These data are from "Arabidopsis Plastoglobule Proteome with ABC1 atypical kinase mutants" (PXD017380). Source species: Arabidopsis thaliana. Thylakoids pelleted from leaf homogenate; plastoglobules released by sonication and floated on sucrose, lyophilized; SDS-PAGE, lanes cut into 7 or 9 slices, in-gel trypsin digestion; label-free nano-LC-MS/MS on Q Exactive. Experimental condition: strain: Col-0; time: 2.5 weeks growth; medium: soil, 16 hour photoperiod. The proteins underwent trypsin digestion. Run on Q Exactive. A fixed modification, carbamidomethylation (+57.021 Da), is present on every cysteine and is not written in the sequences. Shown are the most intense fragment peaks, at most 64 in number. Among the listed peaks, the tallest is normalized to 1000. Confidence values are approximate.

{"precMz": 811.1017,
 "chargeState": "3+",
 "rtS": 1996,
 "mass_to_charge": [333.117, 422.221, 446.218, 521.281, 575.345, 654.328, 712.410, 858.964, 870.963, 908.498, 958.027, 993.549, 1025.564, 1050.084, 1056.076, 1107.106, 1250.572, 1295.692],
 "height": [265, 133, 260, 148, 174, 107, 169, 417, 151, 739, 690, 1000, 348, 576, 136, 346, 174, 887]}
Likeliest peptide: M(+15.99)ANLAVVGGHAVNGVAEIHSEIVK
Confidence in the match: 0.90
Not ruled out: none
Calculated mass: 2430.2689 Da; Error: +5.9 ppm; Intensity explained: 85%; Bonds covered: 11 of 23; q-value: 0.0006; Residues the ladder does not order: M1-A2, G8-V12, N13-G14, A16-I18, S20-K24
Fragment ions: 333.117 [b3] | 575.345 [y5] | 654.328 [b14++] | 712.410 [y6] | 858.964 [y17++] | 908.498 [y18++] | 958.027 [y19++] | 993.549 [y20++] | 1025.564 [y9] | 1050.084 [y21++] | 1107.106 [y22++] | 1295.692 [y12]